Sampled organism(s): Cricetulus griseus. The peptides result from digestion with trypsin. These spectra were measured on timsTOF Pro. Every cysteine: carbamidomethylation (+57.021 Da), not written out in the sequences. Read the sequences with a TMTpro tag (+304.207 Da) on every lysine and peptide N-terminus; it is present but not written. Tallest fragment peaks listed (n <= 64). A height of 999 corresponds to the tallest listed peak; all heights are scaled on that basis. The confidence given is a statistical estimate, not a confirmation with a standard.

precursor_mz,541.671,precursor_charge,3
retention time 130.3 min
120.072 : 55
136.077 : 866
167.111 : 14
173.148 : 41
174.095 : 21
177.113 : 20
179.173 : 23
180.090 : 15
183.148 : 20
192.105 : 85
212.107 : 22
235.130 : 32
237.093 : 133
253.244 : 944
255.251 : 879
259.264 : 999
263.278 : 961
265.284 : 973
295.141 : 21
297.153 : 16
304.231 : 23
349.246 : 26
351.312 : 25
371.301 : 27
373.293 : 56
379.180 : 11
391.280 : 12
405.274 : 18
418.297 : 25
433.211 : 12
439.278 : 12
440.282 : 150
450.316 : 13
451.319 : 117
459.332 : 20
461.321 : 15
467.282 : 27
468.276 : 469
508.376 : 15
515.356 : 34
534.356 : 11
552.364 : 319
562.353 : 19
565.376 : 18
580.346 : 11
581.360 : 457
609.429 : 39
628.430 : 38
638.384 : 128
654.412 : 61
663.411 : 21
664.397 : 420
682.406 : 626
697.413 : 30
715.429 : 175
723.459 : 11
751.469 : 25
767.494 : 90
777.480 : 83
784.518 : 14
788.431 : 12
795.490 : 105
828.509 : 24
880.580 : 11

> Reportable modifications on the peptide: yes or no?
None.

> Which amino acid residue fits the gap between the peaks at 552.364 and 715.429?
The residue mass of tyrosine (Y) is 163.063, which matches the gap of 163.065.

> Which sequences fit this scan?
YITLIYTK
Assignment confidence: 0.99

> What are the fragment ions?
imm(Y): 136.08
a1: 440.28
y1: 451.32
b1: 468.28
y2-H2O: 534.36
y2: 552.36
b2: 581.36
a3: 654.41
b3-H2O: 664.40
b3: 682.41
y3-H2O: 697.41
y3: 715.43
a4: 767.49
b4-H2O: 777.48
b4: 795.49
y4: 828.51

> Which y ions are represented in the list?
y1, y2, y3 and y4.

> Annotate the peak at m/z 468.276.
m/z 468.276 = b1; the first residue (Y), charge 1+.

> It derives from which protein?
Glutathione S-transferase (I79_018157, G3I3Y6), residues 115 to 122 (not unique: other genes encoding it, 1).